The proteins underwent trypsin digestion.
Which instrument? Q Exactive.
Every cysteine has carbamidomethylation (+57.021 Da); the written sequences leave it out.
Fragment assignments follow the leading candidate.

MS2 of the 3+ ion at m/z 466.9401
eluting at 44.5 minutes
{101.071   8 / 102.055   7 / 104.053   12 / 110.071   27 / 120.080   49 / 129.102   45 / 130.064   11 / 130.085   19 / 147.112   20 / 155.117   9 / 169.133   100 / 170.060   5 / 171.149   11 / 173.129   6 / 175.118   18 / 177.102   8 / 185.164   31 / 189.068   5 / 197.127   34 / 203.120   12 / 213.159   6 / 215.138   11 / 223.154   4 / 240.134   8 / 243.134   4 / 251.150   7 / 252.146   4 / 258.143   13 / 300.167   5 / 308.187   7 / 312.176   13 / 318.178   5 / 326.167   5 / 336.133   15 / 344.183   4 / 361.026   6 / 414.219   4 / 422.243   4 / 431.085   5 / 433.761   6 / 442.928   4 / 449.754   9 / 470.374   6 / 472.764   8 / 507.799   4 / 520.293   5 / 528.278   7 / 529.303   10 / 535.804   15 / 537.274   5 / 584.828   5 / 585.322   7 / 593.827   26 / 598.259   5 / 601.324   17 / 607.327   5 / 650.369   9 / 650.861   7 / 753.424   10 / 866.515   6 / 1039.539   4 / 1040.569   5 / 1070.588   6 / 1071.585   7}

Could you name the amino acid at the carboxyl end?
R = arginine.

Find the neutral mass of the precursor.
In daltons, 1397.798, from (m/z − 1.00728) × 3.

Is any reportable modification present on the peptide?
The answer is no.

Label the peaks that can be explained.
- 102.055: immonium E
- 175.118: y(1)
- 185.164: a(2)
- 213.159: b(2)
- 308.187: y(5)++
- 422.243: y(7)++
- 472.764: y(8)++
- 529.303: y(9)++
- 584.828: y(10)-H2O++
- 593.827: y(10)++
- 650.369: y(11)++

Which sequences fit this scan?
VIELTVEVANRR
Estimated confidence: 0.99

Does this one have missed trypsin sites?
Number missed: 1, directly after R11.

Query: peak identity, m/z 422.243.
The peak at m/z 422.243 is assigned to y(7)++, which represents the last 7 residues (VEVANRR), charge 2+.

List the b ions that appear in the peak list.
b2.

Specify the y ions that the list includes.
y1, y5, y7, y8, y9, y10 and y11.